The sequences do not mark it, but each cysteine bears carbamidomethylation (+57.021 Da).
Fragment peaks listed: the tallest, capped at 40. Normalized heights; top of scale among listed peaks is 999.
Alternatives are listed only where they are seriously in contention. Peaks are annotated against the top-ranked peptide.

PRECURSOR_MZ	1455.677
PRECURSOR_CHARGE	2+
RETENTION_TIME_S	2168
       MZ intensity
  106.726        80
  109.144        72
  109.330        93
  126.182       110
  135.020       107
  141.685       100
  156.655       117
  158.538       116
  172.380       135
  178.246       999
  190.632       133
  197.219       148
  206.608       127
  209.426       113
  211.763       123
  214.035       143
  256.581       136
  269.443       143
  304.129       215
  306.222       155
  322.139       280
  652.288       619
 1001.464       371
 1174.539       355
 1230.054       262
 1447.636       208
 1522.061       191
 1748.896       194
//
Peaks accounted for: 652.288: y(5), 1447.636: y(12), 1174.539: y(22)++, 322.139: b(3), 1230.054: y(23)-NH3++, 304.129: b(3)-H2O
Best match: GYTIQPYSPGAGTGLSSHELNQPGCYR
Certainty: possible, 60%
Precursor neutral mass: 2909.339 Da

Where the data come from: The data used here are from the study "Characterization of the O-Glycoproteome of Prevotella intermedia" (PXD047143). Sample species: Prevotella intermedia ATCC 25611 = DSM 20706. Sample conditions: strain: ATCC 25611. Proteolysis was carried out with trypsin. Mass spectrometer: Orbitrap Fusion Lumos.